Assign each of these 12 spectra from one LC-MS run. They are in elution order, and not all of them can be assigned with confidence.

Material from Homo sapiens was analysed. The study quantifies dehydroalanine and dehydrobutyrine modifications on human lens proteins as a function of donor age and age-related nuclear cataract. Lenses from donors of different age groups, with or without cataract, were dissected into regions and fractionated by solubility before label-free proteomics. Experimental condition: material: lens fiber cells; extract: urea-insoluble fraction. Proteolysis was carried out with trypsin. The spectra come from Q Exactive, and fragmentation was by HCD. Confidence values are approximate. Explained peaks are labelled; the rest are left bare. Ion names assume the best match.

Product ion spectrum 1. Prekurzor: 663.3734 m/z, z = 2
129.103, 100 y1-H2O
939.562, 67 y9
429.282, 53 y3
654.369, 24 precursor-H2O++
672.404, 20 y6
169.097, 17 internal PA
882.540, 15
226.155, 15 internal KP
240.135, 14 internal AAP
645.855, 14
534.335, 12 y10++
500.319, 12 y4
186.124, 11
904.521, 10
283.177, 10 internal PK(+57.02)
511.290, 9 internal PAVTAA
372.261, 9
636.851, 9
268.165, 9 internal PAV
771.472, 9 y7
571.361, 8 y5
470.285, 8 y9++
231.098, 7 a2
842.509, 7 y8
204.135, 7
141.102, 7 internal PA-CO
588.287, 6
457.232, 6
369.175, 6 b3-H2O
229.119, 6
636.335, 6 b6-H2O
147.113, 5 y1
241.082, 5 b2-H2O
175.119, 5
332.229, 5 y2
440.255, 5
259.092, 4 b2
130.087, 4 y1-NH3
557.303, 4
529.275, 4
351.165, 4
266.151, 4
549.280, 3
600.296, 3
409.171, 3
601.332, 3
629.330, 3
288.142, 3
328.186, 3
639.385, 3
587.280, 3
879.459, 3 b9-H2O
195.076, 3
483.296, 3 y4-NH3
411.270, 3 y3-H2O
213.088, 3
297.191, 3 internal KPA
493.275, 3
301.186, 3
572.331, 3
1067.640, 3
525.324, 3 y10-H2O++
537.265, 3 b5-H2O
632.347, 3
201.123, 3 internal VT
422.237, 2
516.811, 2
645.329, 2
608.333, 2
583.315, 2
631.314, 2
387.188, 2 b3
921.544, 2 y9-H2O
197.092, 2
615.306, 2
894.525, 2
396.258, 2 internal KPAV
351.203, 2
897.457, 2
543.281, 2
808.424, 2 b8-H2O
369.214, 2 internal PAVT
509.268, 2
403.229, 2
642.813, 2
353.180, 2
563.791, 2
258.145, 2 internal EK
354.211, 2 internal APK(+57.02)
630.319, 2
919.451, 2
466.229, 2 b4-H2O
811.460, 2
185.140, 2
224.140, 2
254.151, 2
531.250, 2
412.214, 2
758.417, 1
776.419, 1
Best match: EEKPAVTAAPK(+57.02)K
P(correct): 75%
Not ruled out: another sequence or form, probability 25%

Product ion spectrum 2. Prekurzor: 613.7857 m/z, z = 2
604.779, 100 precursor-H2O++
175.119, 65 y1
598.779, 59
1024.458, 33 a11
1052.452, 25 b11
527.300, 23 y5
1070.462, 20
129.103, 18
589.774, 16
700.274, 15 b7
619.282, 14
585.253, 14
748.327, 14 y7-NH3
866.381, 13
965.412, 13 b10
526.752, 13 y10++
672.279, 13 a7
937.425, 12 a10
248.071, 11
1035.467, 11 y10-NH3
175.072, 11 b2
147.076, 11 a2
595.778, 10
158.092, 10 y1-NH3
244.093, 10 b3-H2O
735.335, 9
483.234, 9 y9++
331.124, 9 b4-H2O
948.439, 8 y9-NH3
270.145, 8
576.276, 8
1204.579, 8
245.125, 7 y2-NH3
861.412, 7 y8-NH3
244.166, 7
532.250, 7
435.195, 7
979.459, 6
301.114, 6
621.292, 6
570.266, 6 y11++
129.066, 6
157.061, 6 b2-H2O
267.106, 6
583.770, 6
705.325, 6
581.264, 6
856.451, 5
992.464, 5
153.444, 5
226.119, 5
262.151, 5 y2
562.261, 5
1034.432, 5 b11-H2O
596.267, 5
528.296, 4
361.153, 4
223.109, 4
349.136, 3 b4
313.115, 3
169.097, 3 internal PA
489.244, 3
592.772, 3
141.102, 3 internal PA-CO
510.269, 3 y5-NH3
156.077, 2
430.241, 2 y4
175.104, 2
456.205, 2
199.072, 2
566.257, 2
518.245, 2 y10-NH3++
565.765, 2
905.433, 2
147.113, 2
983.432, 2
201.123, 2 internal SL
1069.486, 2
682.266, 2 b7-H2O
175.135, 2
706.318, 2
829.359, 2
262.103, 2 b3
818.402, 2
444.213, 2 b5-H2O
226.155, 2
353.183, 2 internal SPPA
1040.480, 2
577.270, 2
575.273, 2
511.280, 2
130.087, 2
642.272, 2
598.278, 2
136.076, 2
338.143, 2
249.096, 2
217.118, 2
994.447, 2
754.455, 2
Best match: SSSSLESPPASR, carrying a sodium ion in place of a proton (+21.982 Da) at an undetermined site
P(correct): 90%

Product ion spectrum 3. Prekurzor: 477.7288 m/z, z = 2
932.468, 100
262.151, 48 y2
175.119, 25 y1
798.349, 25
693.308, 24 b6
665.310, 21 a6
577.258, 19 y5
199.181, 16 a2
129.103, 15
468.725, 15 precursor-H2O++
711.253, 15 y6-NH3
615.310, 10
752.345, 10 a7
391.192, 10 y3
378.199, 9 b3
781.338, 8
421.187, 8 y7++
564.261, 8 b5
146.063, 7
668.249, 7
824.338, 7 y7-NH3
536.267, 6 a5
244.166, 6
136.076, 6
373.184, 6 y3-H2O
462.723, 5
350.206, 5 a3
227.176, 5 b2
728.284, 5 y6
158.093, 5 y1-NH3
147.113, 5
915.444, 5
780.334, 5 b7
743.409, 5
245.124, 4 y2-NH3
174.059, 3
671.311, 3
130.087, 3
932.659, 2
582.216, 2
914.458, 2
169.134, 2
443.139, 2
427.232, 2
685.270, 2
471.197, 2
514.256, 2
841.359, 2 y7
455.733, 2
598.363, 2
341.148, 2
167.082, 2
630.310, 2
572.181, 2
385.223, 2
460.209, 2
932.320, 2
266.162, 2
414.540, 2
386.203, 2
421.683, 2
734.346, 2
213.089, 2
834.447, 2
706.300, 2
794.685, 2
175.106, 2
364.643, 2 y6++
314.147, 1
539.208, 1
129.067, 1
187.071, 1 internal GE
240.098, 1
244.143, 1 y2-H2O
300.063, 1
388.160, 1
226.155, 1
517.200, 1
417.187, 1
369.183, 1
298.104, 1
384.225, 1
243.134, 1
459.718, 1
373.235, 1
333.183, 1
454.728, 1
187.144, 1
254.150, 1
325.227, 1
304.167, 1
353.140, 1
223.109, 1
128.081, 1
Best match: LLEGEESR + a sodium ion in place of a proton (+21.982 Da) (site open)
P(correct): 90%

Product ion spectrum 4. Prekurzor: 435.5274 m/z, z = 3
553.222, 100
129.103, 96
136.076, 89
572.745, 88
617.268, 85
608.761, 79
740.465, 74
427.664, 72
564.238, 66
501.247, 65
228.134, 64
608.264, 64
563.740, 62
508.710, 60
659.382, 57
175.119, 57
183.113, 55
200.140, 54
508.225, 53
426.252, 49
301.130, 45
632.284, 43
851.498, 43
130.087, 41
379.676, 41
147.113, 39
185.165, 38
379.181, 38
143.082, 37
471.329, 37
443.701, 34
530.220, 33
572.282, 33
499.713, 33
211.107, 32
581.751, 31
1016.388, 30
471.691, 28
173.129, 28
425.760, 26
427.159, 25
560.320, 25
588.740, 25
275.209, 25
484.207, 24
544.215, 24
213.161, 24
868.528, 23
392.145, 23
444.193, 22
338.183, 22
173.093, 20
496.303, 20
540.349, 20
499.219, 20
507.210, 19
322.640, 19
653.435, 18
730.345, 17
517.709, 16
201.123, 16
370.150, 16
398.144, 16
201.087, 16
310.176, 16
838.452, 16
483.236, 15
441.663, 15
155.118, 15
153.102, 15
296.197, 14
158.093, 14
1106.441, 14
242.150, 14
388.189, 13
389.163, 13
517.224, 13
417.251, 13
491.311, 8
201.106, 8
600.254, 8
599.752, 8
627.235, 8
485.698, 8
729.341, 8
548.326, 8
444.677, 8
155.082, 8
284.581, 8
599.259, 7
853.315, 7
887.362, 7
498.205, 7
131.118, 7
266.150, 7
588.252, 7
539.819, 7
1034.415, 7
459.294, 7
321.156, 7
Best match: unassigned

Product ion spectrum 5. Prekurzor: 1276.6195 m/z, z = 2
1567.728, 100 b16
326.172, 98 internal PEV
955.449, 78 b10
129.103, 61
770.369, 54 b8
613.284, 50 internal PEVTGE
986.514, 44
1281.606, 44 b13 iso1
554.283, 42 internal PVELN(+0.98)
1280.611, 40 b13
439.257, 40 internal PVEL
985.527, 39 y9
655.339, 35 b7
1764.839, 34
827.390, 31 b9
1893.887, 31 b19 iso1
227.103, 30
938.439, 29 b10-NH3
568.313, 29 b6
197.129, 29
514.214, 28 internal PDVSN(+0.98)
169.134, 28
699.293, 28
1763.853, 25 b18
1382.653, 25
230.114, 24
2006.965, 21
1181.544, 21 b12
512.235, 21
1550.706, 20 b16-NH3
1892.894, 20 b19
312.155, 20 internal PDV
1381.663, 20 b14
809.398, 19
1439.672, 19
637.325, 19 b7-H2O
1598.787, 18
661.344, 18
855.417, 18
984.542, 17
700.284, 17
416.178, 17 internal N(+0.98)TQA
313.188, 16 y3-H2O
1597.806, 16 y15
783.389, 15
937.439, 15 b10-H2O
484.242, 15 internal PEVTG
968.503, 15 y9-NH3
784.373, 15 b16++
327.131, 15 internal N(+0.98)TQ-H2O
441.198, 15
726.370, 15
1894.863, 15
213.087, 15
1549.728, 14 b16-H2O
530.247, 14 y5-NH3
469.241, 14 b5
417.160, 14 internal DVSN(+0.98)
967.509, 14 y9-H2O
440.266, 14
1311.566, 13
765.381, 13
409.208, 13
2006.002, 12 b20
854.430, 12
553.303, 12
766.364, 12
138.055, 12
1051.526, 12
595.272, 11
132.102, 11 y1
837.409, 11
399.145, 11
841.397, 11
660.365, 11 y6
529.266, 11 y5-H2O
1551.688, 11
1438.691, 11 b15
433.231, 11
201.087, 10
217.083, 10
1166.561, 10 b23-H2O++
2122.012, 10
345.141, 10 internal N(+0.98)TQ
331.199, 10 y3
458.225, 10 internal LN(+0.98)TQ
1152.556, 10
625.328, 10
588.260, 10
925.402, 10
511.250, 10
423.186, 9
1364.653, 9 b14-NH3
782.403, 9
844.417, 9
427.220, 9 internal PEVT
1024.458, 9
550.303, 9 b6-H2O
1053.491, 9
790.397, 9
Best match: GAKPDVSN(+0.98)GQPEVTGEPVELN(+0.98)TQAL
P(correct): 80%
Not ruled out: GAKPDVSN(+0.98)GQPEVTGEPVELNTQ(+0.98)AL, probability 20%
Positional isomers that this scan does not fully resolve.

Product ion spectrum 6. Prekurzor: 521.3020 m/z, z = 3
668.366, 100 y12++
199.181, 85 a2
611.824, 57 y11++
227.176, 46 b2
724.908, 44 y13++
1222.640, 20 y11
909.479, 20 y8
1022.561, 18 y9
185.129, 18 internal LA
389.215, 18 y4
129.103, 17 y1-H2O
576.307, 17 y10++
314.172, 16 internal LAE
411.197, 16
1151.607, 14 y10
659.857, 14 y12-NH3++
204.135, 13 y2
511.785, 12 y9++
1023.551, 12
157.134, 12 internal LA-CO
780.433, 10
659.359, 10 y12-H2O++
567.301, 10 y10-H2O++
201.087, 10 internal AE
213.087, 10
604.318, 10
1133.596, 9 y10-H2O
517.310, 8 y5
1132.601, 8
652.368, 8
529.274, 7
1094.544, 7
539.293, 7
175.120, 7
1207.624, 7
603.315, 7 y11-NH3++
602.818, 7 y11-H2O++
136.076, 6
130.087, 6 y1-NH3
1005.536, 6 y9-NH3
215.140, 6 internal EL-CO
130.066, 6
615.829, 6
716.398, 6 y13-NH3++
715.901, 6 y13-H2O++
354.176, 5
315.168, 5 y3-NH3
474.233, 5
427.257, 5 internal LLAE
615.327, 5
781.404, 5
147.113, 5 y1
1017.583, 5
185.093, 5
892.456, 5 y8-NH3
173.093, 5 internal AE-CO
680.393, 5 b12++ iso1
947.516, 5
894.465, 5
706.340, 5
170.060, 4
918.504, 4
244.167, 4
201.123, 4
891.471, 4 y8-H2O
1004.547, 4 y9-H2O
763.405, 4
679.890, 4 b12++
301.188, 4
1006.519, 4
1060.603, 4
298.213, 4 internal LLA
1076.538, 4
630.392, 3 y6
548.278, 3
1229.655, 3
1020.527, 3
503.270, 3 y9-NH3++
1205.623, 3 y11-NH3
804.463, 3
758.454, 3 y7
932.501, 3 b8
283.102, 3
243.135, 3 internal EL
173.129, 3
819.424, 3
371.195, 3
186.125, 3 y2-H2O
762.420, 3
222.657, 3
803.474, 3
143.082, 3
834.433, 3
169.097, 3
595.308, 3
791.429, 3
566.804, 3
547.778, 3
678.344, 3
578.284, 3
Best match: ILLAELEQLKGQGK plus a sodium ion in place of a proton (+21.982 Da), site not determined
P(correct): 90%

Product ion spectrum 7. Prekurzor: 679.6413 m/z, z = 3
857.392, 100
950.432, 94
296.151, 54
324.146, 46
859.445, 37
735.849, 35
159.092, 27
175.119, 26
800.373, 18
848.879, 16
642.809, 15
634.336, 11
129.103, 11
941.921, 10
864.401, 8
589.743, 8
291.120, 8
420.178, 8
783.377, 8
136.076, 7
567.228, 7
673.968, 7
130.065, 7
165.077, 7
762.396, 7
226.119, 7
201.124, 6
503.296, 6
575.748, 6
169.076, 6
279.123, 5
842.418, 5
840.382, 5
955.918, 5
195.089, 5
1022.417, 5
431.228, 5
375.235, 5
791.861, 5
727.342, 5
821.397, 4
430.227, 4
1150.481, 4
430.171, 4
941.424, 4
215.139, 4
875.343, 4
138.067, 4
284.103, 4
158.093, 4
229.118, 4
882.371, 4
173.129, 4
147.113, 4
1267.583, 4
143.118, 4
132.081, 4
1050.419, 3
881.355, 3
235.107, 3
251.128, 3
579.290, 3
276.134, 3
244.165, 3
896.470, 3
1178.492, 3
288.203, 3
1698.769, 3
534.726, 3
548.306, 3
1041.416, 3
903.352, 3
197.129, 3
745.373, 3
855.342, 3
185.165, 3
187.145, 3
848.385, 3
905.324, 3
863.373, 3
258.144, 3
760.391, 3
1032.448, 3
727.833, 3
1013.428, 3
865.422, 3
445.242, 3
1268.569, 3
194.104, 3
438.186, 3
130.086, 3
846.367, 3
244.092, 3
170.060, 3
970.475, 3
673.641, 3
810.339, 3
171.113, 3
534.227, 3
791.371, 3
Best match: unidentified

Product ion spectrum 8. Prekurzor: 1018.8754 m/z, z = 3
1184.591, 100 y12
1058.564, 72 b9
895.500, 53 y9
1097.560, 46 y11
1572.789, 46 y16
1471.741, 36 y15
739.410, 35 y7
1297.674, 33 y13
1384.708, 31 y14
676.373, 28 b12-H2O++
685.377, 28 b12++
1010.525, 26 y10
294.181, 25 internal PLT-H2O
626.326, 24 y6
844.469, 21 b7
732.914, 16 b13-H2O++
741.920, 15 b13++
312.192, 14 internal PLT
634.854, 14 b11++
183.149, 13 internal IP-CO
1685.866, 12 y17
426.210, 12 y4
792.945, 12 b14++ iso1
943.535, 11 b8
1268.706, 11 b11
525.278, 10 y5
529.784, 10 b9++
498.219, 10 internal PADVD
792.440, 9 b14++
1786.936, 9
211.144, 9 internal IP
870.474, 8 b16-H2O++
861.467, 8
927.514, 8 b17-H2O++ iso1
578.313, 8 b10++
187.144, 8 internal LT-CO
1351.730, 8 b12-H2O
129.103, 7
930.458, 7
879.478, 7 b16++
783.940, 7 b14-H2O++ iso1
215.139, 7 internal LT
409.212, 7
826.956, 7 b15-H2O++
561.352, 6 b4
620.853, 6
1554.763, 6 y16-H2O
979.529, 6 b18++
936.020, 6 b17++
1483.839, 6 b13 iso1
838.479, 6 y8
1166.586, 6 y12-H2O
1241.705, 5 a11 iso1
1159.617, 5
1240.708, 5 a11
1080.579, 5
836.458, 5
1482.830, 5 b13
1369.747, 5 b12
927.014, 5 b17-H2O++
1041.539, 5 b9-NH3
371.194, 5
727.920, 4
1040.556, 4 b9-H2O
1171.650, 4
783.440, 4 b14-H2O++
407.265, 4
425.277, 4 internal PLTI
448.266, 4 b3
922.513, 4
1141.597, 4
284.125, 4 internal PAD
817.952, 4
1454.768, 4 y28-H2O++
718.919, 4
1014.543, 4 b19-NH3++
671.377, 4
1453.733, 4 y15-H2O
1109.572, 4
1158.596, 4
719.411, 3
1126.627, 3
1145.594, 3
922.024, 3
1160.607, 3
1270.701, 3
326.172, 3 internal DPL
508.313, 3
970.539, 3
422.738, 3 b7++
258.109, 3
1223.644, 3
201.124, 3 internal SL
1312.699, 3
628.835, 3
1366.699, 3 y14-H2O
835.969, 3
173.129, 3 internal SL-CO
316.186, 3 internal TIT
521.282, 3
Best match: KYRIPADVDPLTITSSLSSDGVLTVN(-17.03)GPR
P(correct): 70%
Not ruled out: another sequence or form, probability 30%

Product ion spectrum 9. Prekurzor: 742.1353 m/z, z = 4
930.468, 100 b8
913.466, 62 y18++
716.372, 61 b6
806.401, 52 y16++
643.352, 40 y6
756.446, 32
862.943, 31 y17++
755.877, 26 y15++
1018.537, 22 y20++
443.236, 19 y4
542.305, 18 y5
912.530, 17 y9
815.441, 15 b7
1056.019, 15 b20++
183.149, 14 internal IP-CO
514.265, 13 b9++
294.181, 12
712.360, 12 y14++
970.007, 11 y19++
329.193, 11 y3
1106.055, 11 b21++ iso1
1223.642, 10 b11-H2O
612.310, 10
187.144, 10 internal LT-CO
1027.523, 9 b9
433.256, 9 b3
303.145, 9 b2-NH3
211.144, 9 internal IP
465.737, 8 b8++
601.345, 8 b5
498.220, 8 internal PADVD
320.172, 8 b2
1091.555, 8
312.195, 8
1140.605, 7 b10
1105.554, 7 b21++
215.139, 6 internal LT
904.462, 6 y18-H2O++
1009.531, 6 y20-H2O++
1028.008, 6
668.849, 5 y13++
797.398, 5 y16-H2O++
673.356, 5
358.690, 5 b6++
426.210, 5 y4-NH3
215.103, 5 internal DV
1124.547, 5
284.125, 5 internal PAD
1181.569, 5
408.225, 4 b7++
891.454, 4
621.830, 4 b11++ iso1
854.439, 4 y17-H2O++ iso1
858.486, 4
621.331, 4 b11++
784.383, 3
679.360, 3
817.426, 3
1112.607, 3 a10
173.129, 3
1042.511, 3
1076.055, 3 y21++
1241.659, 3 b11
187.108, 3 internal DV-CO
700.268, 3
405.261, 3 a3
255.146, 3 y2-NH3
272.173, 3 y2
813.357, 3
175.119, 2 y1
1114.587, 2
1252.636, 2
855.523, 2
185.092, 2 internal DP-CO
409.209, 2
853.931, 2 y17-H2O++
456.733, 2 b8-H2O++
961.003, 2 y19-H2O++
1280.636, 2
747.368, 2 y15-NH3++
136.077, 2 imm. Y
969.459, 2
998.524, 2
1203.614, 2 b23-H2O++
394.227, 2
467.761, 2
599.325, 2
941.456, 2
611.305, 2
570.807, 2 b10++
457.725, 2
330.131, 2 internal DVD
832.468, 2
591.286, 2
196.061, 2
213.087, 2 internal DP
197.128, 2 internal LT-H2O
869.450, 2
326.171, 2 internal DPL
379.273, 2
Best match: YRIPADVDPLTITSSLSSDGVLTVNGPR and a sodium ion in place of a proton (+21.982 Da), position not fixed by the fragments
P(correct): 90%

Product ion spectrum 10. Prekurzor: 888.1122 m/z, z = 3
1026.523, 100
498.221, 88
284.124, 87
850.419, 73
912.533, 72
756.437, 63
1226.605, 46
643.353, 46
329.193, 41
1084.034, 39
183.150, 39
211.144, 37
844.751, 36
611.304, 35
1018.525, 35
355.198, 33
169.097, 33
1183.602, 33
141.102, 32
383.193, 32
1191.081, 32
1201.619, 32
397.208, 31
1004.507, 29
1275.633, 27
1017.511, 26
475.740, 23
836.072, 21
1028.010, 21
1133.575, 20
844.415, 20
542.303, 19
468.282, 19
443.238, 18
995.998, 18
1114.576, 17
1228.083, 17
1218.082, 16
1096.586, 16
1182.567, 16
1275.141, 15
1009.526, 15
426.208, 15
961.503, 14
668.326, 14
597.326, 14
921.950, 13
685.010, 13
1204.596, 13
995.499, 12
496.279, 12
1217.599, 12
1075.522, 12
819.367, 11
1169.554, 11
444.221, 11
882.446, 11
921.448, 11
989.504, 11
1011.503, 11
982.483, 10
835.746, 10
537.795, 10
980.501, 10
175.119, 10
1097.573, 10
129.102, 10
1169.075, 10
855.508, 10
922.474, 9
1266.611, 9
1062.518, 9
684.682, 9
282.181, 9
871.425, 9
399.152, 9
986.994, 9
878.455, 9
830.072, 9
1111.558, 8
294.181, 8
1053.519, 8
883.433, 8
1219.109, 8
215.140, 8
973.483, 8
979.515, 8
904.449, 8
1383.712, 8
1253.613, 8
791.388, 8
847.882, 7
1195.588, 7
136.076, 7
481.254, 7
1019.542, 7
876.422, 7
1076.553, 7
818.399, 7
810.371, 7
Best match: not identified

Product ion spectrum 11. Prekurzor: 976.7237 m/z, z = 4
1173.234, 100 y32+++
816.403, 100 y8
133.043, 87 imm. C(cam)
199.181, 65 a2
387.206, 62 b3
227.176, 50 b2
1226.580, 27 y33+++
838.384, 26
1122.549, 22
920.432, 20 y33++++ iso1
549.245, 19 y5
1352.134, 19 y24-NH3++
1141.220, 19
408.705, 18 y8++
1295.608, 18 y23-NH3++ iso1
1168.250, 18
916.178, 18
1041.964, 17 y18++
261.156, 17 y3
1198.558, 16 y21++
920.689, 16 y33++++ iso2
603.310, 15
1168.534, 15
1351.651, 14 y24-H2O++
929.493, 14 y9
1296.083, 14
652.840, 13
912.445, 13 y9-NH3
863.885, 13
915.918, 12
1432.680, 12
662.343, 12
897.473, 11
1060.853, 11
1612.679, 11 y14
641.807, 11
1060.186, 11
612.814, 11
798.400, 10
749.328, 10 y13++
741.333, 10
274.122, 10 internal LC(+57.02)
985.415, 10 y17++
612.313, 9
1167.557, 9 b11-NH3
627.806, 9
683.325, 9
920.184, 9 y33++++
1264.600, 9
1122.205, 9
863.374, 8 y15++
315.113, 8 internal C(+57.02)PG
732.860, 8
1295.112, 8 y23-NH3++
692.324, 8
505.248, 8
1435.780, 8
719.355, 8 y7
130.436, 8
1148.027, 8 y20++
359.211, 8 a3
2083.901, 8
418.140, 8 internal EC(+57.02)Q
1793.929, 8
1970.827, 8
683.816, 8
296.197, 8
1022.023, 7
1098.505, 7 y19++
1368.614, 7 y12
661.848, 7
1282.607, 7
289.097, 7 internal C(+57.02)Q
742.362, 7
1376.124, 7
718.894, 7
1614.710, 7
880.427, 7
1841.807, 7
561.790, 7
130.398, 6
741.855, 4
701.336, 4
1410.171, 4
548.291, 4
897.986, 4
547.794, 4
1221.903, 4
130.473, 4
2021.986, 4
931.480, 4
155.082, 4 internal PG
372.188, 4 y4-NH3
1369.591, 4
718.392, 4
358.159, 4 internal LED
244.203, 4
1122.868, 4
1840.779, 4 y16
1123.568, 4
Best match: ILC(+57.02)PGGEGFRPNPITVILEDIDEC(+57.02)QELPGLC(+57.02)QGGK + a sodium ion in place of a proton (+21.982 Da) (site open)
P(correct): 90%

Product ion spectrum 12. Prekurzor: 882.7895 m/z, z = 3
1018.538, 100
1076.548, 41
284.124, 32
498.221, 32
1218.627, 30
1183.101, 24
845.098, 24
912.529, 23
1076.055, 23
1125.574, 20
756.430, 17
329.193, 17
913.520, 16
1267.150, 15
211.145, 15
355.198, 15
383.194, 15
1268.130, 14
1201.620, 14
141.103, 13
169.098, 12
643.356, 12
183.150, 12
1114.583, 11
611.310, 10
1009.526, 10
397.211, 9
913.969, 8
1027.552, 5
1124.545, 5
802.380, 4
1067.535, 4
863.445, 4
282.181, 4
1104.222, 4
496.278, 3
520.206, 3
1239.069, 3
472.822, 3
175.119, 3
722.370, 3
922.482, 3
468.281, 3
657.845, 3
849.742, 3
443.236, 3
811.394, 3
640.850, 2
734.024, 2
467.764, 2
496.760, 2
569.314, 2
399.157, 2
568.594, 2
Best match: unknown